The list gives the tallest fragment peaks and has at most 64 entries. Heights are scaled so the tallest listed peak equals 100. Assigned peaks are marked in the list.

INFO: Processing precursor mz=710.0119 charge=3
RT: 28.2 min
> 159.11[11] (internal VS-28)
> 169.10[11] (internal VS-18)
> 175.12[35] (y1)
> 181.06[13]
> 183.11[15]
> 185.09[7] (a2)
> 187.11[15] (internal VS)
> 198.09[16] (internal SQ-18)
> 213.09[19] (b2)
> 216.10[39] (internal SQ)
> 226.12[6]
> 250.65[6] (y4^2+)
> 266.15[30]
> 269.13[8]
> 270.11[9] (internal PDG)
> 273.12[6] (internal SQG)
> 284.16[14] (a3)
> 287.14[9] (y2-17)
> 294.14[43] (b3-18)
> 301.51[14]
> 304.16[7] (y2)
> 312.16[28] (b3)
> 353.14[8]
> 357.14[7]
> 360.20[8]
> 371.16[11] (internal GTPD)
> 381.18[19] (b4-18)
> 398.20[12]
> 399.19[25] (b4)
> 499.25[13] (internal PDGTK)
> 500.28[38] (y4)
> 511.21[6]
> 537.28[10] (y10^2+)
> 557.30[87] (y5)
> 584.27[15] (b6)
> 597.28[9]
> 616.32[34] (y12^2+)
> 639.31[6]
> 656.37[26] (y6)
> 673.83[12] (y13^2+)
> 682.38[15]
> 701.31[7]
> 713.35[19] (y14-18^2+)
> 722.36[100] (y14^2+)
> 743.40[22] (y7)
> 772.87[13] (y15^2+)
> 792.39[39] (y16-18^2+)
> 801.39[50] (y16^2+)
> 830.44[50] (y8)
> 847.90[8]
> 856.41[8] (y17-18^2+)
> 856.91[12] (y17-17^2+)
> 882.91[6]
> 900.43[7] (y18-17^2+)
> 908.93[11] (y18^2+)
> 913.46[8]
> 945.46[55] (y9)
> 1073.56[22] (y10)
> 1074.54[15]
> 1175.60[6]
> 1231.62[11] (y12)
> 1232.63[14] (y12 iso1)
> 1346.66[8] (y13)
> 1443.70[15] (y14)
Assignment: [-17.0265]-QTVSQGTPDGTKDSSVGPVER
Confidence in the match: very strong, 99%
Other possibilities: none in contention
Modified residues: cyclisation to pyroglutamate on the N-terminus; Calculated mass: 2127.0080 Da; Mass error: +2.8 ppm; Bonds covered: 17 of 20; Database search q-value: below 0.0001; Neutral mass: 2127.014 Da; Residues whose order the peaks leave open: Q1-T2, G10-T11, P18-V19

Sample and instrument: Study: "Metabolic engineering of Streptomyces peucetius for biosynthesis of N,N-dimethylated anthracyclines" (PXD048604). Sample: Streptomyces peucetius subsp. caesius. Protease used: trypsin. Which instrument and fragmentation? Q Exactive HF and HCD.